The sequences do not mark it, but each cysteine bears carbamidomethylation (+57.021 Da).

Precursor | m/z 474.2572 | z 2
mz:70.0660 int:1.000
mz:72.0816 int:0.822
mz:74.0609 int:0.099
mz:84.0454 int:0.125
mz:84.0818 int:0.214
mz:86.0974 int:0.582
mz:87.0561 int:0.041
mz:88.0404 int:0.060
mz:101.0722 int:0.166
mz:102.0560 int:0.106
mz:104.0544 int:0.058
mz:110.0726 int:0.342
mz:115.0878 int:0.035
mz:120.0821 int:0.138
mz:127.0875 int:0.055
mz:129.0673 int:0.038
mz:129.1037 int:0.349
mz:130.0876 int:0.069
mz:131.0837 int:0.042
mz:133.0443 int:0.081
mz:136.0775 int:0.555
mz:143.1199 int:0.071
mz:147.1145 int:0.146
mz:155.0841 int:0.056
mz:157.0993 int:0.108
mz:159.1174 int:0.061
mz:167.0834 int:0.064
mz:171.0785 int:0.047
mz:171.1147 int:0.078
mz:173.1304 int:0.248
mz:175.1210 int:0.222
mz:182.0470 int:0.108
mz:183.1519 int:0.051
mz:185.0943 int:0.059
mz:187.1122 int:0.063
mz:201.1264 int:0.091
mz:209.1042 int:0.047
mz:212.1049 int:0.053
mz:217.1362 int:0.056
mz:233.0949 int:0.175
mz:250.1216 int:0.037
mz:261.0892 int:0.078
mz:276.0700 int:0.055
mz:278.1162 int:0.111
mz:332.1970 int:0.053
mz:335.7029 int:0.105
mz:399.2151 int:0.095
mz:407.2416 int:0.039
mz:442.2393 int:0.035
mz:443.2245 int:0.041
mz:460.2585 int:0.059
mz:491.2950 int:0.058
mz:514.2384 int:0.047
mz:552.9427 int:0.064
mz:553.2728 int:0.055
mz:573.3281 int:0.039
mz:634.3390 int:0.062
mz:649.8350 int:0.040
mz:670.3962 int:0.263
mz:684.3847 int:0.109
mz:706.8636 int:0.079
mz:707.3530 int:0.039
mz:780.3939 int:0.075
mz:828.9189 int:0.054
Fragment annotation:
147.1145: y1
332.1970: y3
460.2585: y4
670.3962: y6
335.7029: y6^2
278.1162: b2
129.1037: y1-18
130.0876: y1-17
443.2245: y4-17
261.0892: b2-17
250.1216: a2
70.0660: imm P
84.0454: imm Q-17
84.0818: imm K-17
86.0974: imm L/I
87.0561: imm N
101.0722: imm Q
136.0775: imm Y
Proposed sequence: YNPLQGQK (80%); or none of these (20%)
Observed mass: 946.500 Da

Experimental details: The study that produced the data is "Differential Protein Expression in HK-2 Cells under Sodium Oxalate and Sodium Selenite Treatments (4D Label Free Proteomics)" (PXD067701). Source species: Homo sapiens. Experimental condition: strain: HK-2; material: cells. The protease here was trypsin. MS2 spectra: HCD, acquired on Q Exactive.